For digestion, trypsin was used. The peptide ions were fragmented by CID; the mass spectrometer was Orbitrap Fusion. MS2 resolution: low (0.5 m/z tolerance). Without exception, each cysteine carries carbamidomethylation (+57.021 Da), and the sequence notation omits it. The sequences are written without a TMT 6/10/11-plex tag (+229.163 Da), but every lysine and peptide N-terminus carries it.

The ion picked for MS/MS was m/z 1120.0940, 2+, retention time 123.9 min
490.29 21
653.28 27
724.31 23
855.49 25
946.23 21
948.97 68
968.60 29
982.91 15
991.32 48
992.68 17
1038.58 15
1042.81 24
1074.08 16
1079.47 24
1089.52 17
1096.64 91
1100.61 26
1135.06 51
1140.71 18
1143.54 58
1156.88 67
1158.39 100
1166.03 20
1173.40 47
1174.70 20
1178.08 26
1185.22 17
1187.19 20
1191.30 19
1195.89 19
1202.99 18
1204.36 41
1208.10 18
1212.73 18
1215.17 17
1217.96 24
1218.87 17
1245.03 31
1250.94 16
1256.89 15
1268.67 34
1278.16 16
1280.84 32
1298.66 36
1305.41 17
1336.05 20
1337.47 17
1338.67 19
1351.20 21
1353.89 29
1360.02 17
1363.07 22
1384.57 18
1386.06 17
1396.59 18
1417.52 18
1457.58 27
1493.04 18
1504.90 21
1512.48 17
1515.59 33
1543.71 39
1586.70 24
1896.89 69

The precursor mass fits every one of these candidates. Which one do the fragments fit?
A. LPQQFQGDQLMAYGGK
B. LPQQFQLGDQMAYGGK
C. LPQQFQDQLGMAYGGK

It is A, LPQQFQGDQLMAYGGK. b and y ions matched to peaks: 15 for A, 13 for B and 12 for C.

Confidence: highly likely
Peak assignments: y3+ at 490.29 | y4+ at 653.28 | y5+ at 724.31 | y6+ at 855.49 | y7+ at 968.60 | y8+ at 1096.64 | y10+ at 1268.67 | y11+ at 1396.59 | y12+ at 1543.71 | y15+ at 1896.89 | y15++ at 948.97 | b8+ at 1143.54 | b10+ at 1384.57 | b11+ at 1515.59 | b12+ at 1586.70 | y8-NH3+ at 1079.47